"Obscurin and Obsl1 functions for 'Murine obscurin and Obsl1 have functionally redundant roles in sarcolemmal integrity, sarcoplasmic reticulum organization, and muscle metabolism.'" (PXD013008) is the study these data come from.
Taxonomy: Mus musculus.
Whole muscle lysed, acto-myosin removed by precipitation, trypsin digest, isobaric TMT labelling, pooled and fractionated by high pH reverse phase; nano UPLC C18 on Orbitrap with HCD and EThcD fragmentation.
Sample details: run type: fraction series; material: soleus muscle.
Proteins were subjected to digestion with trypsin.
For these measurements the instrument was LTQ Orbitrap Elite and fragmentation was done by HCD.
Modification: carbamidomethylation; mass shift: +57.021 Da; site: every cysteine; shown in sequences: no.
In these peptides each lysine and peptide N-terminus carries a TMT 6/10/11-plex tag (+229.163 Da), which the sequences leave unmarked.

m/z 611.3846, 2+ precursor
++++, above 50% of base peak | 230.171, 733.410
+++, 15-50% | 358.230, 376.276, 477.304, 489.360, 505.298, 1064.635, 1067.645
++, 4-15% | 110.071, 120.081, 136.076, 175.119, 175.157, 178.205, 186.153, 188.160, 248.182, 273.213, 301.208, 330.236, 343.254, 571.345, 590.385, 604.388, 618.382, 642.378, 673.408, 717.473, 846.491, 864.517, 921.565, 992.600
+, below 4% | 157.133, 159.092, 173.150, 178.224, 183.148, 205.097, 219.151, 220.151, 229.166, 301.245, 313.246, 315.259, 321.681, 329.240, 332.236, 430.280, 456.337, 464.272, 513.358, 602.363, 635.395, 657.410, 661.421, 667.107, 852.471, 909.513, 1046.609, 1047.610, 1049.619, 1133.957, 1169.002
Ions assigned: 376.28 -> y1, 489.36 -> y2, 604.39 -> y3, 717.47 -> y4, 921.57 -> y6, 301.21 -> b1, 358.23 -> b2, 505.30 -> b3, 618.38 -> b4, 733.41 -> b5, 846.49 -> b6, 273.21 -> a1, 330.24 -> a2, 477.30 -> a3, 590.39 -> a4, 205.10 -> internal GF, 120.08 -> imm F, 230.17 -> tag ion
Peptide call: AGFLDLK
Confidence: high
Modifications: only the fixed ones | Formula: C52[13C]8H98N10[15N]2O14 | Precursor mass error: +1.0 ppm | Share of listed intensity explained: 65% | Backbone bonds with an ion: 6 of 6 | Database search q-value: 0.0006 | Taxon: Mus musculus | Order taken from the database: none